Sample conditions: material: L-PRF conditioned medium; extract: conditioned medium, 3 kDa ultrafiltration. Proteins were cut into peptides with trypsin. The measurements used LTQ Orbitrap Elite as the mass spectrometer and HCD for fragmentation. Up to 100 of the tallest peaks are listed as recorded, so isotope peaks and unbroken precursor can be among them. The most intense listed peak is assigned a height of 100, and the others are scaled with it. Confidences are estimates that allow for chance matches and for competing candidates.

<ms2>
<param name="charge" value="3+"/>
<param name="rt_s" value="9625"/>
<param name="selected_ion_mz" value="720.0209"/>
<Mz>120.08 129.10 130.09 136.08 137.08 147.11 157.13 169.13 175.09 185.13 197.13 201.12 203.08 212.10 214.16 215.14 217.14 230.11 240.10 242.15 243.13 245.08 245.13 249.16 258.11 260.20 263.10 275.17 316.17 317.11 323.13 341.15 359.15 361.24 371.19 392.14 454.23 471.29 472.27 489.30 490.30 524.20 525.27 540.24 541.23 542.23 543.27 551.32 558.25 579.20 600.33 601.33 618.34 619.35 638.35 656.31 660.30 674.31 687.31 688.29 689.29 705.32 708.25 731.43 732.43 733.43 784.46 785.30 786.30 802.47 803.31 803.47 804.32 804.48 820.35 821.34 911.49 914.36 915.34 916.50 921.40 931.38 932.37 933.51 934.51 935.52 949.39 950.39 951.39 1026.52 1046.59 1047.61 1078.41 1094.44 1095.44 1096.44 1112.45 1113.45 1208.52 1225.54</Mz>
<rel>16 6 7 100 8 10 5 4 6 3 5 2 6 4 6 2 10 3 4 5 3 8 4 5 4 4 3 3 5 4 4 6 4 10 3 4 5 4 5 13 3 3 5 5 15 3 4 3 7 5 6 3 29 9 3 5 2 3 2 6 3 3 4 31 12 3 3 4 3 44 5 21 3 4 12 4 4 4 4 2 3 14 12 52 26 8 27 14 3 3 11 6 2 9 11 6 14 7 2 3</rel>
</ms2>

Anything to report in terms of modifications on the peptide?
No, there is none to report.

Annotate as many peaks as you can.
* 120.08 = imm(F)
* 129.10 = y1-H2O
* 130.09 = y1-NH3
* 136.08 = imm(Y)
* 137.08 = imm(Y) iso1
* 147.11 = y1
* 157.13 = internal-AI-CO
* 175.09 = internal-MA-CO
* 185.13 = internal-AI
* 197.13 = internal-TI-H2O
* 201.12 = internal-LS
* 203.08 = internal-MA
* 212.10 = internal-QT-H2O
* 214.16 = a2
* 215.14 = internal-TI
* 217.14 = internal-IM-CO
* 230.11 = internal-QT
* 240.10 = internal-EQ-H2O
* 242.15 = b2
* 243.13 = internal-IE
* 245.08 = internal-DE
* 245.13 = internal-IM
* 258.11 = internal-EQ
* 260.20 = y2
* 263.10 = internal-DF
* 316.17 = internal-IMA
* 317.11 = internal-SND
* 341.15 = internal-EQT-H2O
* 359.15 = internal-EQT
* 361.24 = y3
* 371.19 = internal-IEQ
* 392.14 = internal-FDE
* 471.29 = y4-H2O
* 472.27 = y4-NH3
* 489.30 = y4
* 490.30 = y4 iso1
* 540.24 = b5-H2O
* 541.23 = b5-NH3
* 542.23 = b5-NH3 iso1
* 558.25 = b5
* 600.33 = y5-H2O
* 618.34 = y5
* 619.35 = y5 iso1
* 687.31 = b6-H2O
* 688.29 = b6-NH3
* 705.32 = b6
* 731.43 = y6
* 732.43 = y6 iso1
* 733.43 = y6 iso2
* 784.46 = y7-H2O
* 802.47 = y7
* 803.31 = b7-NH3
* 804.32 = b7-NH3 iso1
* 820.35 = b7
* 921.40 = a8
* 931.38 = b8-H2O
* 933.51 = y8
* 934.51 = y8 iso1
* 935.52 = y8 iso2
* 949.39 = b8
* 950.39 = b8 iso1
* 951.39 = b8 iso2
* 1046.59 = y9
* 1094.44 = b9-H2O
* 1095.44 = b9-NH3
* 1096.44 = b9-NH3 iso1
* 1112.45 = b9
* 1113.45 = b9 iso1
* 1208.52 = b10-NH3
* 1225.54 = b10

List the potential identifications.
QLSNDFDEYIMAIEQTIK
ID confidence: 0.99
Could also be: none

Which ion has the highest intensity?
Identity of m/z 136.08: imm(Y) - the immonium ion of tyrosine.

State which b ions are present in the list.
b2, b5, b6, b7, b8, b9 and b10.

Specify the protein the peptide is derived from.
Complement C3 (C3, P01024), residues 1553 to 1570.

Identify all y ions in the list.
y1, y2, y3, y4, y5, y6, y7, y8 and y9.